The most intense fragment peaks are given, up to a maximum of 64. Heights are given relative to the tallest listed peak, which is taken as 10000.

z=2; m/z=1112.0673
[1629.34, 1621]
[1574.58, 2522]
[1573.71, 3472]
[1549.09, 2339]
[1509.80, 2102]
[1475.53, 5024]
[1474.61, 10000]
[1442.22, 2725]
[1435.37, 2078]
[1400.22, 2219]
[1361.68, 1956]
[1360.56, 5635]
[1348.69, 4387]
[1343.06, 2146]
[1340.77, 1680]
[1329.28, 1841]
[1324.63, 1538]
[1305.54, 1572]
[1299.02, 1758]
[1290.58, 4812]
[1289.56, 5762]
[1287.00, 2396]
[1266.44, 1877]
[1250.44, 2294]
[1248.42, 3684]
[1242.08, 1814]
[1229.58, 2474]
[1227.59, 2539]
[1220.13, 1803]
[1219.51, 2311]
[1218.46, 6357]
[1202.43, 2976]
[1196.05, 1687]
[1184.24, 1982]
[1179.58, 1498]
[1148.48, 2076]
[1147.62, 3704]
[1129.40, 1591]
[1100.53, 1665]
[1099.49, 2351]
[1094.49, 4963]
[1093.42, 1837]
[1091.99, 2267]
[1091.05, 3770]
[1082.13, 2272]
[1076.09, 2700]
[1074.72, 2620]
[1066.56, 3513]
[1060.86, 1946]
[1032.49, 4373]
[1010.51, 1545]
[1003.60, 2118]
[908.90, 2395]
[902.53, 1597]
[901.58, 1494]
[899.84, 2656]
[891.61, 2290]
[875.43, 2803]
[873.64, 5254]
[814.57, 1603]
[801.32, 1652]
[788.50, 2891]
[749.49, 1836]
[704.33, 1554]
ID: YSGDNLVNAAADMLSNILLTK (confidence 90%)
Share of listed intensity explained: 37%
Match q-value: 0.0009
From protein: Protein kinase domain-containing protein (BEMITA_LOCUS13246, A0A9P0AMI7)
Residues: 995-1015
Measured neutral mass: 2222.120 Da
Residues the ladder does not order: Y1-L6, S15-K21
Peak identities: y7 at 788.50, y8 at 901.58, y9 at 1032.49, y10 at 1147.62, y10 iso1 at 1148.48, y11 at 1218.46, y11 iso1 at 1219.51, y12 at 1289.56, y12 iso1 at 1290.58, y13 at 1360.56, y13 iso1 at 1361.68, b14 at 1435.37, y14 at 1474.61, y14 iso1 at 1475.53, y15 at 1573.71, y15 iso1 at 1574.58

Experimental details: Sample species: Bemisia tabaci. Sample conditions: material: whole adult insects; medium: cotton seedlings. Proteins were digested with trypsin. These spectra were measured on LTQ Orbitrap Velos. MS2 resolution: low (0.5 m/z tolerance).